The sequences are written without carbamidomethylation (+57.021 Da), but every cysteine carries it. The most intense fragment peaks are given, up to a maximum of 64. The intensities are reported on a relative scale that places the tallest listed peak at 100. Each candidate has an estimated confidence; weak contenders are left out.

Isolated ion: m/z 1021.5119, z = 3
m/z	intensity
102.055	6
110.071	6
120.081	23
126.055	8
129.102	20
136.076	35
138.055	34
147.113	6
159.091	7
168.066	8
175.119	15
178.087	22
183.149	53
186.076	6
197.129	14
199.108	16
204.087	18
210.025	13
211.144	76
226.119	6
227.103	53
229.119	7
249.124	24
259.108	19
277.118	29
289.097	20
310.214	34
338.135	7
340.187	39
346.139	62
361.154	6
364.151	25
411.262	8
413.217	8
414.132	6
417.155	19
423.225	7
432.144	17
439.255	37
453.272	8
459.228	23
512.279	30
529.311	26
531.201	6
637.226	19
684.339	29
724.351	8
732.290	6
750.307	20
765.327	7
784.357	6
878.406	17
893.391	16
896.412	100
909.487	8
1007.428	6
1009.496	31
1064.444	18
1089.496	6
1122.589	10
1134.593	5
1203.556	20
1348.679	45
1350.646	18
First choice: [+42.0106]-YASICQQNGIVPIVEPEILPDGDHDLK, probability 99%
Chemical formula: C135H212N34O45S
Neutral mass: 3061.514 Da
Residues the ladder does not order: Y1-A2, I4-Q6, I10-E15, P16-E17, P20-D21, G22-D23, H24-L26
Annotation:
102.055	6	E immonium
110.071	6	H immonium
120.081	23	unknown
126.055	8	unknown
129.102	20	y1-H2O
136.076	35	Y immonium
138.055	34	unknown
147.113	6	y1
159.091	7	unknown
168.066	8	unknown
175.119	15	unknown
178.087	22	a1
183.149	53	int PI-CO
186.076	6	unknown
197.129	14	int VP
199.108	16	int EP-CO
204.087	18	unknown
210.025	13	unknown
211.144	76	int PI
226.119	6	unknown
227.103	53	int EP
229.119	7	int VE
249.124	24	a2
259.108	19	b2-H2O
277.118	29	b2
289.097	20	int CQ
310.214	34	int IVP
338.135	7	unknown
340.187	39	int PEI
346.139	62	b3-H2O
361.154	6	int SIC
364.151	25	b3
411.262	8	unknown
413.217	8	int QNGI
414.132	6	unknown
417.155	19	int CQQ
423.225	7	unknown
432.144	17	unknown
439.255	37	int PIVE
453.272	8	int PEIL
459.228	23	b4-H2O
512.279	30	y4
529.311	26	unknown
531.201	6	int CQQN
637.226	19	int PDGDHD
684.339	29	y6
724.351	8	unknown
732.290	6	unknown
750.307	20	unknown
765.327	7	b6
784.357	6	unknown
878.406	17	y8-H2O
893.391	16	b7
896.412	100	y8
909.487	8	unknown
1007.428	6	b8
1009.496	31	y9
1064.444	18	b9
1089.496	6	unknown
1122.589	10	y10
1134.593	5	unknown
1203.556	20	unknown
1348.679	45	y12
1350.646	18	unknown

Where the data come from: Species sampled: Homo sapiens. Sample conditions: material: ejaculated spermatozoa. Enzyme: trypsin. Fragmented by HCD.